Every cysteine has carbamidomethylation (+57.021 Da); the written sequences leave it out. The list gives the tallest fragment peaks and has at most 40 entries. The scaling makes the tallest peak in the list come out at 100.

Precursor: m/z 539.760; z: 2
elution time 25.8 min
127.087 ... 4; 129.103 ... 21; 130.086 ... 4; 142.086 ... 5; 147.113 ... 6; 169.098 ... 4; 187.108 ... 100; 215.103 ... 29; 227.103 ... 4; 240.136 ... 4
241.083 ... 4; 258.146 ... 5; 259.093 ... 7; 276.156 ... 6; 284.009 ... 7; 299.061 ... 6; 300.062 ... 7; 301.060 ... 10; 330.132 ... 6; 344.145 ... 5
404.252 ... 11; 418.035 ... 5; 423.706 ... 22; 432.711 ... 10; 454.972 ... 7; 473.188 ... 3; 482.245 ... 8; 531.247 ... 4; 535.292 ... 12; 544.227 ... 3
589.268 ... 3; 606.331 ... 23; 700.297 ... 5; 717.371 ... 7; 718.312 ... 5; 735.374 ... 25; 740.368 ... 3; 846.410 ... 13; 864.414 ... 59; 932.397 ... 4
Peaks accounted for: 147.113 (y1) | 276.156 (y2) | 404.252 (y3) | 535.292 (y4) | 606.331 (y5) | 735.374 (y6) | 864.414 (y7) | 432.711 (y7^2) | 482.245 (y8^2) | 215.103 (b2) | 344.145 (b3) | 473.188 (b4) | 544.227 (b5) | 932.397 (b8) | 129.103 (y1-H2O) | 130.086 (y1-NH3) | 258.146 (y2-H2O) | 846.410 (y7-H2O) | 423.706 (y7-H2O^2) | 187.108 (a2) | 531.247 (parent-NH3^2) | 241.083 (int(EE-H2O)) | 259.093 (int(EE)) | 330.132 (int(EEA))
Ranked matches:
* DVEEAMKEK, 99%
Calculated monoisotopic mass: 1077.5012 Da
Matched intensity: 82%
Backbone bonds with an ion: 8 of 8
From protein: Coiled-coil domain-containing protein 83 (CCDC83, Q8IWF9)
Organism: Homo sapiens

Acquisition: The specimen is from Homo sapiens. Fragmentation: HCD.